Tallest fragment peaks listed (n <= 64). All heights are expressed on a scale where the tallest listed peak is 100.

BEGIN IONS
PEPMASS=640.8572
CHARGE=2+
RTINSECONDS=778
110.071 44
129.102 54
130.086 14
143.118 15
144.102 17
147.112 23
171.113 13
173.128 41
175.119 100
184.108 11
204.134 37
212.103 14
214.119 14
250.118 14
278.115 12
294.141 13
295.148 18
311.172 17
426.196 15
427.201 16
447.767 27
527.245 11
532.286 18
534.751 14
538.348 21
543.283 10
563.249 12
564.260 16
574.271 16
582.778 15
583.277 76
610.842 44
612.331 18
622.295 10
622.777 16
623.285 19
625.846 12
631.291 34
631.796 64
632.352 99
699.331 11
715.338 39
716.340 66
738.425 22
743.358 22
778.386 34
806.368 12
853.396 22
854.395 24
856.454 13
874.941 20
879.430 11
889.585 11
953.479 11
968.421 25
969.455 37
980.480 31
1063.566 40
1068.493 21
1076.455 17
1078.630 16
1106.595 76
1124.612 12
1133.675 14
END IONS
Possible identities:
- SIGERAEILHR | 99%
PTMs: none
Calculated mass: 1279.6997 Da
Precursor error: +0.1 ppm
Matched intensity: 33%
Observed mass: 1279.700 Da
Ions assigned:
- Imm-H, 110.07
- a2, 173.13
- y1, 175.12
- y2-NH3, 295.15
- y7^2, 447.77
- y9-NH3^2, 532.29
- y4, 538.35
- b5, 543.28
- precursor-NH3^2, 632.35
- y6, 738.43
- b7, 743.36
- b8, 856.45
- y9-NH3, 1063.57
- b10, 1106.60

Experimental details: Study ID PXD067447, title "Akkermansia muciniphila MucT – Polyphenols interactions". Material from Akkermansia muciniphila ATCC BAA-835 was analysed. Conditions of this sample: strain: MucT (ATCC BAA-835); material: cells; medium: basal medium; treatment: vehicle control; time: 21 h. The digesting enzyme was trypsin. Spectra were recorded on Orbitrap Exploris 480 using HCD fragmentation.